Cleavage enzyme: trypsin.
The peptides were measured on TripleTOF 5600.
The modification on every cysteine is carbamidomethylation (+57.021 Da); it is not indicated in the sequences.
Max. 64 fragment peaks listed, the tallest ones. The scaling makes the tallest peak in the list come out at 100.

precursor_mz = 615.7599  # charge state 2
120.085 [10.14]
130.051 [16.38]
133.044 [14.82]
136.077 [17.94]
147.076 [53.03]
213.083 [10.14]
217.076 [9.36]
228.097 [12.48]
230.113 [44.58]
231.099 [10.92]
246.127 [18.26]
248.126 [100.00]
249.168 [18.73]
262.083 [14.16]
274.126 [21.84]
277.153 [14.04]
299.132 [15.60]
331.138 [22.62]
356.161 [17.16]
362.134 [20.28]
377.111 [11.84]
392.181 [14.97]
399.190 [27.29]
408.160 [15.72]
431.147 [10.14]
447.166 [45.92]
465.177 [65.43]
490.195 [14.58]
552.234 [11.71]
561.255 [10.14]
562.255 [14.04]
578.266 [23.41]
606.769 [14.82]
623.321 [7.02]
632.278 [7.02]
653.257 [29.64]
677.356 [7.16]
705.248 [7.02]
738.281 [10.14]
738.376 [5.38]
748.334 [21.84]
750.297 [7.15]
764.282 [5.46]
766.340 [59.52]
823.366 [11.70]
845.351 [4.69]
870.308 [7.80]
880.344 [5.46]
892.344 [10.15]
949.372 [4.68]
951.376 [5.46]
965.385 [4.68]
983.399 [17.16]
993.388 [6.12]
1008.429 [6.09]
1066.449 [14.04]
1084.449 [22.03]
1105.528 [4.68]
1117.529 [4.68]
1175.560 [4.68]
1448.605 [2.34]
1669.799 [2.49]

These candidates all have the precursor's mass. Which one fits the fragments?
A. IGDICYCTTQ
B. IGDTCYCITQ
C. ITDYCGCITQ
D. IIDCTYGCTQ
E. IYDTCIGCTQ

IYDTCIGCTQ, option E. b and y ions matched: 4 for A, 5 for B, 8 for C, 8 for D and 13 for E.

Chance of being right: 99%
Fragment matches: 147.076 is y1 +Q, 248.126 is y2 +T, 408.160 is y3 +C, 465.177 is y4 +G, 578.266 is y5 +I, 738.281 is y6 +C, 277.153 is b2 +IY, 392.181 is b3 +D, 653.257 is b5 +TC, 766.340 is b6 +I, 823.366 is b7 +G, 983.399 is b8 +C, 1084.449 is b9 +T, 130.051 is y1-NH3, 230.113 is y2-H2O, 231.099 is y2-NH3, 447.166 is y4-H2O, 748.334 is b6-H2O, 965.385 is b8-H2O, 1066.449 is b9-H2O, 262.083 is internal-TC, 377.111 is internal-DTC, 490.195 is internal-DTCI, 133.044 is imm C(cam), 136.077 is imm Y